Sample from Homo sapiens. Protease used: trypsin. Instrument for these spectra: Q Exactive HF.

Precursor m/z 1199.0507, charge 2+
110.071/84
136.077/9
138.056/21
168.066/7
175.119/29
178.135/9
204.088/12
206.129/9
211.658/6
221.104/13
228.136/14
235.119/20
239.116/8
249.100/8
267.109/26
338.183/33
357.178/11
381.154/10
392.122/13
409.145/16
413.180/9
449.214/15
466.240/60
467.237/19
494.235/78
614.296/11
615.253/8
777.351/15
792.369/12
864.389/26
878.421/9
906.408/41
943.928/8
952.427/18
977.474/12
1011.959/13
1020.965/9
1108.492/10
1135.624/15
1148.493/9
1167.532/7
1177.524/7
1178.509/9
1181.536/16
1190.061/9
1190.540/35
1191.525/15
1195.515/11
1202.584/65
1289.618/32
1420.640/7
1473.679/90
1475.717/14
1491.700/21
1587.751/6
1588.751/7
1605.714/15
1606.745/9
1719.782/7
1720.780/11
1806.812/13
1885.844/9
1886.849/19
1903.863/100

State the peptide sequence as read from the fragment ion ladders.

A neutral mass of 2396.087 Da follows from the precursor at m/z 1199.0507 with charge 2+.

y fragments, read from the C-terminus, starting with one water and one proton (19.018):
y1 175.119: +156.101 = R
y2 338.183: +163.064 = Y
y4 614.296: +276.113 = perhaps E + F (order unknown)
y5 777.351: +163.055 = Y
y6 864.389: +87.038 = S
y7 977.474: +113.085 = L/I
y9 1202.584: +225.110 = perhaps P + Q (order unknown)
y10 1289.618: +87.034 = S
y? 1491.700: +202.082 = perhaps A + M, or T + T (order unknown)
y? 1719.782: +228.082 = perhaps M + P, or N + N (order unknown)
y? 1806.812: +87.030 = S
y? 1903.863: +97.051 = P
From the final y ion to the whole peptide (MH+): 493.23 = an unassigned stretch

From the N-terminus, the b series, with one proton (1.007) as its origin:
b2 228.136: +227.129 = perhaps A + R, or L/I + N, or Q + V (order unknown)
b3 357.178: +129.042 = E
b4 494.235: +137.057 = H
b? 792.369: +298.134 = an unassigned stretch
b? 906.408: +114.039 = N
b? 1108.492: +202.084 = perhaps A + M, or T + T (order unknown)
b? 1195.515: +87.023 = S
b? 1420.640: +225.125 = perhaps P + Q (order unknown)

Between the cleavages of b 792.369 and y 1719.782, by the precursor mass: 114.05 = N

These singly charged ions give only part of the sequence: <gap 227.129>EHPSNN<gap 202.084>S<gap 225.125>LSY<gap 276.113>YR. Mass does not tell L from I, so L stands for either.

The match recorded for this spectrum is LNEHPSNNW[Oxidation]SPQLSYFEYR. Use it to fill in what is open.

The gap of 227.129 is LN, calculated 227.127.
The gap of 202.084 is W[Oxidation], calculated 202.074.
The gap of 225.125 is PQ, calculated 225.111.
The gap of 276.113 is FE, calculated 276.111.
Total: 2396.082 Da calculated, 2396.087 Da from the precursor.

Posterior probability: 90%
Fragment assignments: 110.071 is imm. H; 136.077 is imm. Y; 175.119 is y_1; 228.136 is b_2; 235.119 is internal-HP; 239.116 is internal-EH-28; 249.100 is internal-EH-18; 267.109 is internal-EH; 338.183 is y_2; 357.178 is b_3; 381.154 is internal-NEH; 413.180 is internal-PSNN; 449.214 is y_3-18; 466.240 is a_4; 494.235 is b_4; 614.296 is y_4; 615.253 is internal-PSNNW[Oxidation]; 777.351 is y_5; 792.369 is b_7; 864.389 is y_6; 906.408 is b_8; 943.928 is y_15-17^2+; 952.427 is y_15^2+; 977.474 is y_7; 1011.959 is y_16-18^2+; 1020.965 is y_16^2+; 1108.492 is b_9; 1190.061 is precursor-18^2+; 1190.540 is precursor-17^2+; 1195.515 is b_10; 1202.584 is y_9; 1289.618 is y_10; 1420.640 is b_12; 1473.679 is y_11-18; 1491.700 is y_11; 1605.714 is y_12; 1719.782 is y_13; 1720.780 is y_13 iso1; 1806.812 is y_14; 1885.844 is y_15-18; 1886.849 is y_15-17; 1903.863 is y_15